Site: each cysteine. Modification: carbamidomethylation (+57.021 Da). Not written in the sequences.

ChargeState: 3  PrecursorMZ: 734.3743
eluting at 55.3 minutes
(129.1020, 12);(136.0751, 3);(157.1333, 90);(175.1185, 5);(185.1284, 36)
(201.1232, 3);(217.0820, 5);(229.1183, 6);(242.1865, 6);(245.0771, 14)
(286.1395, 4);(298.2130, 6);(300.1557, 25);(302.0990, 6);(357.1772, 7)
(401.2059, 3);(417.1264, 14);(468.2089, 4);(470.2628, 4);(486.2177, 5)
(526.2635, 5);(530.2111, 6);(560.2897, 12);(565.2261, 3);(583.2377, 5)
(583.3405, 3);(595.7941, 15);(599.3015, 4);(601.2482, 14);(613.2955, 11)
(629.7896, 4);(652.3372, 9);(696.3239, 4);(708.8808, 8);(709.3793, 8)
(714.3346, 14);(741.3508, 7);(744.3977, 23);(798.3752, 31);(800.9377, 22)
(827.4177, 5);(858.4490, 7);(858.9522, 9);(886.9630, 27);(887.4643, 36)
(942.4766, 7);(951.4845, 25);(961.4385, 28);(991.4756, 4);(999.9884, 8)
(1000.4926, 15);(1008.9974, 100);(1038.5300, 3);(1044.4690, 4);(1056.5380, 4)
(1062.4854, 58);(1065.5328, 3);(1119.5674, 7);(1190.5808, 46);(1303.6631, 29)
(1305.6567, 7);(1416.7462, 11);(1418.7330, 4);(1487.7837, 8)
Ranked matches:
1) ALDEGDIALLKTYGQSTYSR (prob. 99%)
Mods: none
Formula: C96H153N25O34
Precursor error: -0.0 ppm
Share of listed intensity explained: 91%
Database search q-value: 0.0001
Protein: 26S proteasome regulatory subunit 7 (PSMC2, P35998)
Taxon: Homo sapiens
Precursor neutral mass: 2200.101 Da
Residues whose order the peaks leave open: T17-S19
Explained peaks:
Imm-Y 136.0751
a2 157.1333
y1 175.1185
b2 185.1284
LD-CO internal 201.1232
DE-CO internal 217.0820
LD internal 229.1183
LK internal 242.1865
DE internal 245.0771
GDI internal 286.1395
IAL internal 298.2130
b3 300.1557
DEG internal 302.0990
GDIA internal 357.1772
DEGD internal 417.1264
b5-H2O 468.2089
b5 486.2177
y4 526.2635
b6-H2O 583.2377
y10^2+ 595.7941
b6 601.2482
y5 613.2955
y11^2+ 652.3372
b7-H2O 696.3239
y12^2+ 708.8808
y12^2+ 13C 709.3793
b7 714.3346
y6 741.3508
y13^2+ 744.3977
y7 798.3752
y14^2+ 800.9377
y15^2+ 858.4490
y15^2+ 13C 858.9522
y16^2+ 886.9630
y16^2+ 13C 887.4643
y17-H2O^2+ 942.4766
y17^2+ 951.4845
y8 961.4385
y18-H2O^2+ 999.9884
y18-NH3^2+ 1000.4926
y18^2+ 1008.9974
y9-H2O 1044.4690
y19-H2O^2+ 1056.5380
y9 1062.4854
y19^2+ 1065.5328
y10 1190.5808
y11 1303.6631
y12 1416.7462
y13 1487.7837

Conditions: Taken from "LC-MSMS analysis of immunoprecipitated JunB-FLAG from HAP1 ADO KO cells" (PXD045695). The sample was prepared from Homo sapiens. Sample details: strain: HAP1; material: cells; genotype: ADO knockout, transfected with JUNB-FLAG plasmid; health: chronic myelogenous leukemia derived cell line; treatment: non-targeting control siRNA; dose: 25 nM siRNA; medium: IMDM; extract: JUNB-FLAG immunoprecipitation (Flag-Trap), Arg-C digest. Mass spectrometer: Orbitrap Eclipse. Fragmentation method: HCD.